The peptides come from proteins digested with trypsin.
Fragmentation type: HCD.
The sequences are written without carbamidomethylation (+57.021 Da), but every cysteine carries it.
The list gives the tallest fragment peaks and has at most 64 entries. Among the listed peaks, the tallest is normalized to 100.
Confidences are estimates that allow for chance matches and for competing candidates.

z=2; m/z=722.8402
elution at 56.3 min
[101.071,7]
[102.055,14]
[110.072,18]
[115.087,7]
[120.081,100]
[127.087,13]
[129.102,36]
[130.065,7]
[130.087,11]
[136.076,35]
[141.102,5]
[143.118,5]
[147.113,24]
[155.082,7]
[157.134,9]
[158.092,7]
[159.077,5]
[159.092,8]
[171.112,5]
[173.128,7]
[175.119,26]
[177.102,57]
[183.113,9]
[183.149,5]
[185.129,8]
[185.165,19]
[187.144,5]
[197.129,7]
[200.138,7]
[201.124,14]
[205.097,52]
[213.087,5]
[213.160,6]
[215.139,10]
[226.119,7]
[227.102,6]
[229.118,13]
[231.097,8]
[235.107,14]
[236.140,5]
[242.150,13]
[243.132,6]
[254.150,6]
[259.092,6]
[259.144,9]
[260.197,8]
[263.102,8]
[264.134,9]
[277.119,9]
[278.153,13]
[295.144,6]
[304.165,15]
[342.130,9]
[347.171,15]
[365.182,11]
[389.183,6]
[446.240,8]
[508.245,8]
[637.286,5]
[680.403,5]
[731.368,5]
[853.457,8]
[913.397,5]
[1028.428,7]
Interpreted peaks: 147.113 [y(1)] | 278.153 [y(2)] | 508.245 [y(4)] | 637.286 [y(5)] | 913.397 [y(7)] | 1028.428 [y(8)] | 205.097 [b(2)] | 304.165 [b(3)] | 129.102 [y(1)-H2O] | 130.087 [y(1)-NH3] | 389.183 [y(3)-H2O] | 177.102 [a(2)] | 102.055 [imm(E)] | 120.081 [imm(F)]
Rank 1: GFVIDFEETEMK (99%)
Molecular formula: C65H97N13O22S
Calculated monoisotopic mass: 1443.6592 Da
Error: +4.6 ppm
Share of listed intensity explained: 43%
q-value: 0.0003
Residues the ladder does not order: G1-F2, F6-E7, T9-E10